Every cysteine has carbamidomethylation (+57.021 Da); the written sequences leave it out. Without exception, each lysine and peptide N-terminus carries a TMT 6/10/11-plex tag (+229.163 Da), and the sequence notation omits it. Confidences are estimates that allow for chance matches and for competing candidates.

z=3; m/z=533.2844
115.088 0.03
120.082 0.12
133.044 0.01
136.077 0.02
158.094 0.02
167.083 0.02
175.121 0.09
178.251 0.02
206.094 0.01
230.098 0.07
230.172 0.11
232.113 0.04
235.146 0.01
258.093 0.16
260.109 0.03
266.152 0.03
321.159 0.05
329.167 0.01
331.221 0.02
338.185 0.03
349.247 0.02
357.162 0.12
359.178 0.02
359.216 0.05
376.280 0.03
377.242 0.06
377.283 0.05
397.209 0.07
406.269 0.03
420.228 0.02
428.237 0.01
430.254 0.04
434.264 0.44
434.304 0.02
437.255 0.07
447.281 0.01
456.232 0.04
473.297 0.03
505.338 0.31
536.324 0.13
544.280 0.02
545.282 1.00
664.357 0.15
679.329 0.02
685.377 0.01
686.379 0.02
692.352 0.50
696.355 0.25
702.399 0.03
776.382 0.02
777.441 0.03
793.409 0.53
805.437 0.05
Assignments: y_1 +R = 175.121, y_2 +Y = 338.185, y_3 +V = 437.255, y_4 +V = 536.324, y_5 +C = 696.355, y_6 +P = 793.409, y_6++ = 397.209, b_1 +E = 359.216, b_2 +A = 430.254, b_3 +D = 545.282, b_4 +F = 692.352, b_5 +I = 805.437, y_1-NH3 = 158.094, y_2-NH3 = 321.159, y_3-NH3 = 420.228, y_5-NH3 = 679.329, y_6-NH3 = 776.382, a_1 = 331.221, a_4 = 664.357, a_5 = 777.441, int(PC-CO) = 230.098, int(CV-CO) = 232.113, int(PC) = 258.093, int(CV) = 260.109, int(PCV) = 357.162, int(CVV) = 359.178, int(PCVV) = 456.232, immonium F = 120.082, immonium C(cam) = 133.044, immonium Y = 136.077, tag ion = 230.172
Top candidate: EADFIPCVVYR, 99%
Molecular formula: C70[13C]4H113N16[15N]O20S | Calculated monoisotopic mass: 1596.8173 Da | Mass error: +8.8 ppm | Explained intensity: 76% | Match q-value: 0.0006 | Measured neutral mass: 1596.831 Da

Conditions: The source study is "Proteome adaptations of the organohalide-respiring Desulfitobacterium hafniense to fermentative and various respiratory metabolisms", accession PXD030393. Organism of origin: Desulfitobacterium hafniense DCB-2. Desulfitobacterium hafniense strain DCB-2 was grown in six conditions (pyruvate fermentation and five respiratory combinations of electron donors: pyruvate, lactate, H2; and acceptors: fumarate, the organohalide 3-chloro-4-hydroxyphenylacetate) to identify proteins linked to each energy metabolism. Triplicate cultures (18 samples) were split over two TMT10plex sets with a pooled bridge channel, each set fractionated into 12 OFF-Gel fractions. Recorded for this sample: strain: DCB-2; material: cells; extract: OFF-Gel peptide fraction; fraction: 01. Enzyme used for proteolysis: trypsin. Instrument used: Orbitrap Fusion Lumos. Fragmentation used: HCD.